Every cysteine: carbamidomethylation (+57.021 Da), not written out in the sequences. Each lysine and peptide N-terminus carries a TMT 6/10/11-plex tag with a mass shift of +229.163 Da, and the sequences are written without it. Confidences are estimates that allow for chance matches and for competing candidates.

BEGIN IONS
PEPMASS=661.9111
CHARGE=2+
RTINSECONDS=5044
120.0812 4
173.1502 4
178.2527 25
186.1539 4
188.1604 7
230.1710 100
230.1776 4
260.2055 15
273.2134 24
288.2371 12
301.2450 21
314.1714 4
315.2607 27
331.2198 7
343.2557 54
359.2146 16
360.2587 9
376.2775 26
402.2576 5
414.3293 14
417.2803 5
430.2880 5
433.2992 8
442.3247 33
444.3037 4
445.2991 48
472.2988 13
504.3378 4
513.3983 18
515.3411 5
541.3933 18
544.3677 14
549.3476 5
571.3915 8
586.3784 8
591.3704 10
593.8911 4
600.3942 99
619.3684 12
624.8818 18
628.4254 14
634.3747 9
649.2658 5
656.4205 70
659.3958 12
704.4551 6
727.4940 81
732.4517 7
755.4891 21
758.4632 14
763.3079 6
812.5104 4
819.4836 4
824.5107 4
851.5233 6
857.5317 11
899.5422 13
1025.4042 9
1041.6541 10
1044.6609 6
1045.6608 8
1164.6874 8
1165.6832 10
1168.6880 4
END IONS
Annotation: 376.2775: y1 | 504.3378: y2 | 591.3704: y3 | 704.4551: y4 | 851.5233: y5 | 359.2146: b1 | 472.2988: b2 | 619.3684: b3 | 732.4517: b4 | 819.4836: b5 | 331.2198: a1 | 444.3037: a2 | 120.0812: Imm-F | 230.1710: whole tag
Suggested sequence: EIFISQK [very likely, 90%]
Modified residues: only the fixed ones
Chemical formula: C56[13C]8H105N11[15N]2O16
Calculated mass: 1321.8011 Da
Share of listed intensity explained: 21%
Bonds covered: 6 of 6
Species: Desulfitobacterium hafniense
Precursor neutral mass: 1321.808 Da
Order taken from the database: none

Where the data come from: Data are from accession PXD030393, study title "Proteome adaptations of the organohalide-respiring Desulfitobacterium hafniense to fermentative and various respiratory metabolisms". Sample source (organism): Desulfitobacterium hafniense DCB-2. Protease: trypsin. Measured on Orbitrap Fusion Lumos (HCD).